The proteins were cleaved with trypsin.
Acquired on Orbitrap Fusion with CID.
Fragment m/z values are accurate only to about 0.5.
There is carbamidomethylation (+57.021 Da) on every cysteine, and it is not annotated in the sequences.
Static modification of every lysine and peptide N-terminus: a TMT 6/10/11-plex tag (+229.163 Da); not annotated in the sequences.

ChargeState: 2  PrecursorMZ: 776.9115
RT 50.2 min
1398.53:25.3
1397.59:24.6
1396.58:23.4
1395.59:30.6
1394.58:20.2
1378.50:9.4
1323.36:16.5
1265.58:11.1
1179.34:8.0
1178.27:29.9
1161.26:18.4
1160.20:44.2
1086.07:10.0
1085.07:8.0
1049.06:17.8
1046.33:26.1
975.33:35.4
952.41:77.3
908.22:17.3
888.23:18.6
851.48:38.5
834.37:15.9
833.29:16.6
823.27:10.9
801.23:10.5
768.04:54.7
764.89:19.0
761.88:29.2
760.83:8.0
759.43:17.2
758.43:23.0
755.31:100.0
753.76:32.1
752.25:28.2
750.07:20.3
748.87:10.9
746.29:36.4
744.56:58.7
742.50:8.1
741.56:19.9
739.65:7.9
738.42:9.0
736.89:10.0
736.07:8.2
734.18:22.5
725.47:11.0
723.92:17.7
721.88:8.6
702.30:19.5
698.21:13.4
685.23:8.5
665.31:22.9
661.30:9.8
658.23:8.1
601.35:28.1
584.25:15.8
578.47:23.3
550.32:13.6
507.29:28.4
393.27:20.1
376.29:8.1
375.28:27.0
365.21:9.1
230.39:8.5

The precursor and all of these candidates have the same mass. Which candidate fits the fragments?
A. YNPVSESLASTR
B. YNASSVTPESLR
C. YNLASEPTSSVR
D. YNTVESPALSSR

B, that is, YNASSVTPESLR. Per candidate, the matched b and y ions number 5 for A, 19 for B, 5 for C and 5 for D.

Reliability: 0.99
Fragment assignments: {"365.21": "a1", "375.28": "y3", "376.29": "y3+i", "393.27": "b1", "507.29": "b2", "550.32": "a3", "578.47": "b3", "584.25": "y5-NH3", "601.35": "y5", "665.31": "b4", "685.23": "y6-NH3", "702.30": "y6", "734.18": "b5-H2O", "752.25": "b5", "768.04": "precursor-H2O^2", "801.23": "y7", "833.29": "b6-H2O", "851.48": "b6", "888.23": "y8", "952.41": "b7", "975.33": "y9", "1046.33": "y10", "1160.20": "y11", "1161.26": "y11+i", "1265.58": "b10", "1378.50": "b11"}